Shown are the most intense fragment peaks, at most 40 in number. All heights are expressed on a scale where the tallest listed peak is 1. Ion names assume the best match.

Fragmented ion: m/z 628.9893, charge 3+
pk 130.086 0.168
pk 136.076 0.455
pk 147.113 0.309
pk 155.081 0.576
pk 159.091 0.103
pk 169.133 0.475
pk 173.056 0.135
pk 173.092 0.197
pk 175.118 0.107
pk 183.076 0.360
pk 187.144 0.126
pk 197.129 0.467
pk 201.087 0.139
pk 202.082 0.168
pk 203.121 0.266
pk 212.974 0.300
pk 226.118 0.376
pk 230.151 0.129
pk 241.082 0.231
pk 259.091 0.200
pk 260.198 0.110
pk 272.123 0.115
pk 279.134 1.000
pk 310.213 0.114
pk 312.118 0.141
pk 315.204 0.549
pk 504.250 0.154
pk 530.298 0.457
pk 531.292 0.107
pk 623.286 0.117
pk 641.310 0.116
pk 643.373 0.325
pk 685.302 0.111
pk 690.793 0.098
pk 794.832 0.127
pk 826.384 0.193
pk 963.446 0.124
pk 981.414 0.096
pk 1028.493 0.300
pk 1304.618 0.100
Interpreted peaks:
  315.204 y3
  530.298 y5
  643.373 y6
  147.113 y1
  130.086 y1-NH3
  173.056 b2
  272.123 b3
  310.213 PVL internal
  1304.618 y12
Matches:
* GDVPVLTTEDNTISQPAK 90%
PTMs: none
Formula: C80H133N21O31
Monoisotopic mass: 1883.9476 Da
Precursor mass error: -0.8 ppm
Bonds covered: 7 of 17
From protein: Metaxin (MTX3, A0AAA9RVH2)
Location: 51-68
Order not fixed by the main ion series: G1-D2, P4-L6, T7-T12, S14-Q15, P16-A17

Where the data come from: Source organism: Bos taurus. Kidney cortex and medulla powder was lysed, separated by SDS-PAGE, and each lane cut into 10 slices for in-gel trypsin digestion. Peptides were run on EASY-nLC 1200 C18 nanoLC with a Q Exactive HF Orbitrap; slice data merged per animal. The sample: strain: German Holstein; material: kidney cortex and medulla; medium: total mixed ration, 15% crude protein. Protein cleavage by trypsin. Data were collected on Q Exactive HF.